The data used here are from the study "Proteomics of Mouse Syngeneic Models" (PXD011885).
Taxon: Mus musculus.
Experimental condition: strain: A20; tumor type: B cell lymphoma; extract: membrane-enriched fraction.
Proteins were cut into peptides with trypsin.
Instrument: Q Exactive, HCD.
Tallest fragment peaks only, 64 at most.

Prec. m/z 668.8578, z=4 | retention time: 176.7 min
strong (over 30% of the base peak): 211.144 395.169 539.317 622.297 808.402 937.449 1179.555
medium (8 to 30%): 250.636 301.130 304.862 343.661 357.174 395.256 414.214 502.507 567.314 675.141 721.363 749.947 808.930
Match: NWISETILVPLVQEIESVSTQMR
Match confidence: 90%
Modified residues: none; Formula: C118H194N30O38S; Calculated mass: 2671.3891 Da; Error: +4.9 ppm; Observed mass: 2671.402 Da
Matched peaks:
211.144  int. PL
301.130  b2
357.174  int. VQE
414.214  b3
567.314  int. PLVQE
622.297  y5
721.363  y6
808.402  y7
808.930  y14^2+
937.449  y8
1179.555  y10